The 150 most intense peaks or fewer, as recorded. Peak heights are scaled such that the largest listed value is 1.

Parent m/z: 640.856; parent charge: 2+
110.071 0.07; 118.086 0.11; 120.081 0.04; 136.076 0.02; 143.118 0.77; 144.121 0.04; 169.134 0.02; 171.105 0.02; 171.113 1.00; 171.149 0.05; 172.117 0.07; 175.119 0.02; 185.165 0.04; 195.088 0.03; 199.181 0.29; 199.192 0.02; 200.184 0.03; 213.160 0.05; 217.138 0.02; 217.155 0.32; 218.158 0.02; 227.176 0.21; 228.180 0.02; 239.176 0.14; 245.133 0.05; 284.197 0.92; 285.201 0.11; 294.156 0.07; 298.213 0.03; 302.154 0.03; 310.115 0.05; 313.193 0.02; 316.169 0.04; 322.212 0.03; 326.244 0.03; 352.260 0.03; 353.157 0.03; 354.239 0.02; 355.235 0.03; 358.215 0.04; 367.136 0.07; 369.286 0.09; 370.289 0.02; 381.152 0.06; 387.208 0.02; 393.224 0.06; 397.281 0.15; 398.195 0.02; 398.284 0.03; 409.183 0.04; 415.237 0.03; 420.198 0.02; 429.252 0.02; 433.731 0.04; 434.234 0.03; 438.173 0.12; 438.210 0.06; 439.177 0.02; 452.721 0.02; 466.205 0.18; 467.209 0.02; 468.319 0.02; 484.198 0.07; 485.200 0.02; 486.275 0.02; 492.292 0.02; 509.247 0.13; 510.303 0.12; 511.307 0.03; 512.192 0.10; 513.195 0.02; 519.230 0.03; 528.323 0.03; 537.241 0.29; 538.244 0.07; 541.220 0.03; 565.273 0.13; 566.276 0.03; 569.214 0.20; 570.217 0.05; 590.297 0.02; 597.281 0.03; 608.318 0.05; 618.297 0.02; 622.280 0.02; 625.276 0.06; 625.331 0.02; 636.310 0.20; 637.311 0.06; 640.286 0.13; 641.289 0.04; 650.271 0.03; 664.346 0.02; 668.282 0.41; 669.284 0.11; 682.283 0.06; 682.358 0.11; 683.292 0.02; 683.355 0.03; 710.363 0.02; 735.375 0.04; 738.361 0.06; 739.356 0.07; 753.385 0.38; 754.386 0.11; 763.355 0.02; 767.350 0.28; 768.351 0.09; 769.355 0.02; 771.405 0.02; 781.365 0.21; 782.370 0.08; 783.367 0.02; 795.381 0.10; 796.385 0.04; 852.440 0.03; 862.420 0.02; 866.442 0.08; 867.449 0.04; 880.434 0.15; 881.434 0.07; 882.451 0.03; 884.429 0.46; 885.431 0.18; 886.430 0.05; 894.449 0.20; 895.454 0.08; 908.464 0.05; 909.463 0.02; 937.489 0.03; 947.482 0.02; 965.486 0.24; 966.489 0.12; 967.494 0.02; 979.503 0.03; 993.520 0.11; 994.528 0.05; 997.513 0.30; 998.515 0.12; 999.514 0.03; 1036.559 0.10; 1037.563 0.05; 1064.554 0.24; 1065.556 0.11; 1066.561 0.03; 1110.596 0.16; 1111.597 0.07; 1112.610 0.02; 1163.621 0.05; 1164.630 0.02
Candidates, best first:
  AVLLMAGDHGVVV [very high, 99%]
Modified residues: none | Molecular formula: C57H97N15O16S | Theoretical neutral mass: 1279.6958 Da | Residues whose order the peaks leave open: A1-V2
Ion assignments:
m/z 110.071: immonium H
m/z 118.086: y1
m/z 143.118: a2
m/z 144.121: a2 isotope
m/z 171.113: b2
m/z 172.117: b2 isotope
m/z 185.165: internal VL-CO
m/z 195.088: internal HG
m/z 199.181: internal LL-CO
m/z 200.184: internal LL-CO isotope
m/z 213.160: internal VL
m/z 217.138: internal LM-CO
m/z 217.155: y2
m/z 218.158: y2 isotope
m/z 227.176: internal LL
m/z 228.180: internal LL isotope
m/z 245.133: internal LM
m/z 284.197: b3
m/z 285.201: b3 isotope
m/z 294.156: internal HGV
m/z 298.213: y3-H2O
m/z 310.115: internal GDH
m/z 316.169: internal LMA
m/z 326.244: internal VLL
m/z 355.235: y4-H2O
m/z 358.215: internal LLM
m/z 367.136: internal GDHG
m/z 369.286: a4
m/z 370.289: a4 isotope
m/z 381.152: internal AGDH
m/z 393.224: internal HGVV
m/z 397.281: b4
m/z 398.284: b4 isotope
m/z 409.183: internal DHGV
m/z 429.252: internal LLMA
m/z 510.303: y5
m/z 511.307: y5 isotope
m/z 528.323: b5
m/z 625.331: y6
m/z 664.346: y7-H2O
m/z 682.358: y7
m/z 683.355: y7 isotope
m/z 735.375: y8-H2O
m/z 753.385: y8
m/z 754.386: y8 isotope
m/z 771.405: b8
m/z 884.429: y9
m/z 885.431: y9 isotope
m/z 886.430: y9 2nd isotope
m/z 908.464: b9
m/z 909.463: b9 isotope
m/z 937.489: a10
m/z 947.482: b10-H2O
m/z 965.486: b10
m/z 966.489: b10 isotope
m/z 967.494: b10 2nd isotope
m/z 979.503: y10-H2O
m/z 997.513: y10
m/z 998.515: y10 isotope
m/z 999.514: y10 2nd isotope
m/z 1036.559: a11
m/z 1037.563: a11 isotope
m/z 1064.554: b11
m/z 1065.556: b11 isotope
m/z 1066.561: b11 2nd isotope
m/z 1110.596: y11
m/z 1111.597: y11 isotope
m/z 1112.610: y11 2nd isotope
m/z 1163.621: b12
m/z 1164.630: b12 isotope

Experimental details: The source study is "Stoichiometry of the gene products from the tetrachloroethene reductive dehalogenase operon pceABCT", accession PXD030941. Species: Dehalobacter restrictus. Proteins were subjected to digestion with trypsin. Fragmentation: HCD; instrument: Orbitrap Exploris 480.